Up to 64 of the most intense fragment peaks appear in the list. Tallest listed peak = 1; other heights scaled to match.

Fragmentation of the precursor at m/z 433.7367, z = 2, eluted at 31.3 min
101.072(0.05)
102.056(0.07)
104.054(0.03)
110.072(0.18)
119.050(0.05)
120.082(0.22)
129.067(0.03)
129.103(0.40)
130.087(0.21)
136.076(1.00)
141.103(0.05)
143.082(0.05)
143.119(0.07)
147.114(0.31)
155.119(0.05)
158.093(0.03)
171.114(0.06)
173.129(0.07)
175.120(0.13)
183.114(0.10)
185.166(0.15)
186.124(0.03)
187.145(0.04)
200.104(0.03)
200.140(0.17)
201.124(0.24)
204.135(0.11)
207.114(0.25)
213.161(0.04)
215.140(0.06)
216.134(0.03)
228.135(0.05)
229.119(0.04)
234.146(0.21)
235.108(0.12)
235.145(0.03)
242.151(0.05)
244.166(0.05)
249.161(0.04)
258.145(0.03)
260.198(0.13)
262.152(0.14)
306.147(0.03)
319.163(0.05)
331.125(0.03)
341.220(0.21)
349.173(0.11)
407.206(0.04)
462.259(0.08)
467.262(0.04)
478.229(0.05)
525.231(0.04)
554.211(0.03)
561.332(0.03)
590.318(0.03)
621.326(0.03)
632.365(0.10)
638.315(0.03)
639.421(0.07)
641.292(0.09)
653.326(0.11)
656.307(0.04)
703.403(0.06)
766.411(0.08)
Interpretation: YAAVIDSK
Assignment confidence: secure
Molecular formula: C39H63N9O13
Monoisotopic mass: 865.4545 Da
Matched intensity: 45%
Backbone bonds with an ion: 7 of 7
Species: Candida albicans
Neutral mass: 865.459 Da
Stretches of unproven order: none
What each peak is:
| m/z | ion |
|---|---|
| 129.103 | y1-H2O |
| 130.087 | y1-NH3 |
| 136.076 | imm Y |
| 147.114 | y1 |
| 207.114 | a2 |
| 216.134 | y2-H2O |
| 234.146 | y2 |
| 235.108 | b2 |
| 242.151 | internal AAV |
| 306.147 | b3 |
| 349.173 | y3 |
| 462.259 | y4 |
| 561.332 | y5 |
| 632.365 | y6 |
| 703.403 | y7 |

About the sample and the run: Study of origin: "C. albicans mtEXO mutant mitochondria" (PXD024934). The sample originates from Candida albicans. Conditions of this sample: material: isolated mitochondria; extract: FASP trypsin digest. The digesting enzyme was trypsin. Mass spectrometer LTQ Orbitrap Elite, fragmentation HCD.